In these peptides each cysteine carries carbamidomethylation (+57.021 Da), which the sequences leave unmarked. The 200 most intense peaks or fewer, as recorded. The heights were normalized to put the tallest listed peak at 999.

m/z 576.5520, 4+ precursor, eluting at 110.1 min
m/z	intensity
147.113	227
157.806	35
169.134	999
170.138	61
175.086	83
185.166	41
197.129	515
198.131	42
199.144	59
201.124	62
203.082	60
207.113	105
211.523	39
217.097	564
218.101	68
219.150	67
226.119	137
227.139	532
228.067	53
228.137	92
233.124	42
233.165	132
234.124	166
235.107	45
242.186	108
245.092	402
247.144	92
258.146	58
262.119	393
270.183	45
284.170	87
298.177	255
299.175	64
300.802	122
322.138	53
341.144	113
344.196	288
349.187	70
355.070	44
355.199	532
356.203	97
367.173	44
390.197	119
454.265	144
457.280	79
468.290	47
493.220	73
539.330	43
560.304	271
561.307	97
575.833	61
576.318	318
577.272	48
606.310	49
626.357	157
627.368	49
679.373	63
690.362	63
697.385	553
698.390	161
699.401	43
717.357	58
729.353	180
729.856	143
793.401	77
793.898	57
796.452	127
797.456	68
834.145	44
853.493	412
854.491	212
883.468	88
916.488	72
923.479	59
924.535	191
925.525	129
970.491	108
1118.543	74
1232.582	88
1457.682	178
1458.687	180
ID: FNPVFLKPQDFSSVHGINEK - 0.99
Bond coverage: 11 of 19 | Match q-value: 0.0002 | Protein match: N-fatty-acyl-amino acid synthase/hydrolase PM20D1 (Pm20d1, A6IC31) | Location: 451-470 | Taxon: Rattus norvegicus | Measured neutral mass: 2302.179 Da
Fragment annotation:
y1	147.113
y6 3+	233.124
a2	234.124
b2-NH3	245.092
y2-H2O	258.146
b2	262.119
internal-FSS	322.138
internal-PQD	341.144
internal-PVF	344.196
y6 2+	349.187
y3	390.197
internal-PVFL	457.280
y5	560.304
y5 iso1	561.307
y13 2+	729.353
y13 2+ iso1	729.856
y14 2+	793.401
y14 2+ iso1	793.898
y8	883.468
y16 2+	923.479
b8-H2O	925.525
y9	970.491
y11	1232.582
y13	1457.682
y13 iso1	1458.687

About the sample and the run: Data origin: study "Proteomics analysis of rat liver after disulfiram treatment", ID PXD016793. The sample originates from Rattus norvegicus. Sample details: strain: Sprague-Dawley; material: liver; treatment: none (standard diet alone); dose: 0 mg/kg body weight; medium: standard diet; time: 12 weeks. Protein cleavage by trypsin. These are HCD spectra acquired on Q Exactive.